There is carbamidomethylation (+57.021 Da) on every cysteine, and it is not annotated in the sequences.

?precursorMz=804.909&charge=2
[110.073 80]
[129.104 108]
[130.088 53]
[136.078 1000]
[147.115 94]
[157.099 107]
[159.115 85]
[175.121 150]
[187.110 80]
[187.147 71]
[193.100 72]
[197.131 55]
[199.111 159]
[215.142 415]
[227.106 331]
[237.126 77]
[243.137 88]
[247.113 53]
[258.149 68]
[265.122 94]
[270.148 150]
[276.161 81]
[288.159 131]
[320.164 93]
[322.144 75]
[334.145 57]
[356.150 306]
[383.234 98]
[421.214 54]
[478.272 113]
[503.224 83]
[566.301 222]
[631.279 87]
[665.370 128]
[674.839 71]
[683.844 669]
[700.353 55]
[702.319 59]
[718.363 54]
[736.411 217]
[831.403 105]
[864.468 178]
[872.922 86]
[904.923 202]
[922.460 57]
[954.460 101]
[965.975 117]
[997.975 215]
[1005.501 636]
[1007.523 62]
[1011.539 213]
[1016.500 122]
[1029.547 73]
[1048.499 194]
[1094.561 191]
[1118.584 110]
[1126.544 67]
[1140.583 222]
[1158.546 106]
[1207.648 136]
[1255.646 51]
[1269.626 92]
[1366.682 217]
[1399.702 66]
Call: EIPEEFQAVYLDR (0.99)
Monoisotopic mass: 1607.7831 Da
Bonds covered: 9 of 12
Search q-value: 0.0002
Precursor neutral mass: 1607.803 Da
Residues the ladder does not order: E1-I2, Y10-D12
Annotated peaks:
| m/z | ion |
|---|---|
| 136.078 | Y immonium |
| 175.121 | y1 |
| 199.111 | internal-PE-28 |
| 215.142 | a2 |
| 227.106 | internal-PE |
| 243.137 | b2 |
| 356.150 | internal-PEE |
| 503.224 | internal-PEEF |
| 566.301 | y4 |
| 631.279 | internal-PEEFQ |
| 665.370 | y5 |
| 674.839 | y11-18^2 |
| 683.844 | y11^2 |
| 702.319 | internal-PEEFQA |
| 736.411 | y6 |
| 864.468 | y7 |
| 1011.539 | y8 |
| 1140.583 | y9 |
| 1269.626 | y10 |
| 1366.682 | y11 |

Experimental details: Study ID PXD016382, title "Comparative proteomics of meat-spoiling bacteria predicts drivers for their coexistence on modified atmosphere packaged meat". Sample conditions: material: bacterial cells; medium: meat simulation medium; time: exponential growth phase. The digest was prepared with trypsin. Acquired on Q Exactive HF-X with HCD.